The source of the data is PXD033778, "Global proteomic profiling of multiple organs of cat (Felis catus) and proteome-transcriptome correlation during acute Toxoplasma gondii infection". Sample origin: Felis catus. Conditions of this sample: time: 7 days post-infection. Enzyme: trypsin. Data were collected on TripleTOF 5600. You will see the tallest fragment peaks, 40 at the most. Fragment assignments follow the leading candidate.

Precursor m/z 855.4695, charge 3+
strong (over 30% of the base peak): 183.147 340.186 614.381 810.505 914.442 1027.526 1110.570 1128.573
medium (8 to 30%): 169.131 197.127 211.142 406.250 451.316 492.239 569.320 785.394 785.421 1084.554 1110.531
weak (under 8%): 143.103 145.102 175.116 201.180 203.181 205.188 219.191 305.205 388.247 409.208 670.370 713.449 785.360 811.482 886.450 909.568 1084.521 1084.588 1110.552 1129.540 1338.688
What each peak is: 183.147: internal PI-CO | 197.127: internal VP | 211.142: internal PI | 340.186: internal PIE | 451.316: y1 | 569.320: b2 | 614.381: y2 | 670.370: b3 | 713.449: y3 | 785.394: b4 | 810.505: y4 | 886.450: a5 | 909.568: y5 | 914.442: b5 | 1027.526: b6 | 1110.570: b7-H2O | 1128.573: b7 | 1338.688: b9
Leading candidate: [iTRAQ8plex]-TYTDELTPIESTVPVYK[iTRAQ8plex]
Match confidence: 99%
Theoretical neutral mass: 2563.3883 Da
Precursor mass error: -0.6 ppm
Cleavages seen: 12 of 16
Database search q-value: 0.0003
Residues whose order the peaks leave open: T1-Y2, P8-I9, E10-T12